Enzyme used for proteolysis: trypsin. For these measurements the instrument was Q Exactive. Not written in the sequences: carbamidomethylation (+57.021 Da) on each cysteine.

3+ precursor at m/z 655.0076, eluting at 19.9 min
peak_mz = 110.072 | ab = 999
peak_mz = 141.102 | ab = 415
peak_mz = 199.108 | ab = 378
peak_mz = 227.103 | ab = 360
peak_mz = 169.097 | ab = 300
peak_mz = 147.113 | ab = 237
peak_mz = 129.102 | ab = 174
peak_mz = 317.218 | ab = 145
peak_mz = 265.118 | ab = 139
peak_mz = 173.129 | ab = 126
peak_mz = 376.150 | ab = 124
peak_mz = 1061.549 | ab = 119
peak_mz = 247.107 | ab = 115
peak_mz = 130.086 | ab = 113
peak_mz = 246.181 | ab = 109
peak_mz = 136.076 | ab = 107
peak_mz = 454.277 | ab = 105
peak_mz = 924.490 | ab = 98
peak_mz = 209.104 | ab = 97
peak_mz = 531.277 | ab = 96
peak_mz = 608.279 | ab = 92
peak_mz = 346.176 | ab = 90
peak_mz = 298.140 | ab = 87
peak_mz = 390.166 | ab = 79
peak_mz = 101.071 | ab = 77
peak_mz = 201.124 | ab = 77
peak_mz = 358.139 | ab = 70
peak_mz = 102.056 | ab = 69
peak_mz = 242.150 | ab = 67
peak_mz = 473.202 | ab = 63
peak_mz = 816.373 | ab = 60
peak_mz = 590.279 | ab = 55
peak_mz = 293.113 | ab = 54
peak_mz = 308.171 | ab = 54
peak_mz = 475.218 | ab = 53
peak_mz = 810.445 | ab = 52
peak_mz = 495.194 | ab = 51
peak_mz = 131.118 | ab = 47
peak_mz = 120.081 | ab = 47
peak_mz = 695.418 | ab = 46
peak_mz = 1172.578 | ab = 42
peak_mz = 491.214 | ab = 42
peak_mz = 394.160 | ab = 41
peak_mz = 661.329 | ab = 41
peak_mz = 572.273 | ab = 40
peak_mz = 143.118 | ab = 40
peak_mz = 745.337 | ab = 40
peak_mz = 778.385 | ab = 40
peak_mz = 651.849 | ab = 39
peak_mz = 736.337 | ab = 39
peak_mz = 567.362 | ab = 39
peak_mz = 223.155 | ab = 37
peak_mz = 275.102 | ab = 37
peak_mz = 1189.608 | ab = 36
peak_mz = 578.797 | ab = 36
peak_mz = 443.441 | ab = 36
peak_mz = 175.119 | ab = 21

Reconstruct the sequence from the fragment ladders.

Converting the precursor at m/z 655.0076 (3+) to neutral mass gives 1962.001 Da.

y series from the C-terminal end, starting value H2O + H+ (19.018):
y1 147.113: +128.095 = K
y2 246.181: +99.068 = V
y3 317.218: +71.037 = A
y4 454.277: +137.059 = H
y5 567.362: +113.085 = L/I
y6 695.418: +128.056 = Q
y7 810.445: +115.027 = D
y8 924.490: +114.045 = N
y9 1061.549: +137.059 = H
y10 1189.608: +128.059 = Q
Between the last y ion and the whole peptide (MH+): 773.40 = a gap, not read here

b series (read from the N-terminus; start 1.007, a proton):
b2 169.097: +168.090 = a gap that fits A + P (order open)
b3 298.140: +129.043 = E

From b 298.140, y 1189.608 and the neutral mass: 476.27 = a gap, not read here

Putting the steps together: {168.090}E{476.27}QHNDQLHAVK. This is not a full sequence. Leu and Ile weigh the same, so both are written L.

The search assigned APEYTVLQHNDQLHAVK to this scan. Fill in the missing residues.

AP weighs 168.090, for the gap of 168.090.
YTVL weighs 476.263, for the gap of 476.27.
Total: 1961.996 Da calculated, 1962.001 Da from the precursor.

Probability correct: 0.99
Peak assignments:
101.071	imm(Q)
102.056	imm(E)
110.072	imm(H)
129.102	y1-18
130.086	y1-17
136.076	imm(Y)
141.102	a2
147.113	y1
169.097	b2
173.129	TV-28 internal
199.108	PE-28 internal
201.124	TV internal
209.104	HA internal
227.103	PE internal
242.150	LQ internal
246.181	y2
247.107	YT-18 internal
265.118	YT internal
275.102	EY-18 internal
293.113	EY internal
298.140	b3
308.171	HAV internal
317.218	y3
358.139	NDQ internal
376.150	EYT-18 internal
390.166	PEY internal
394.160	EYT internal
454.277	y4
491.214	PEYT internal
495.194	QHND internal
531.277	y9^2
567.362	y5
590.279	PEYTV internal
651.849	y11^2
695.418	y6
810.445	y7
924.490	y8
1061.549	y9
1172.578	y10-17
1189.608	y10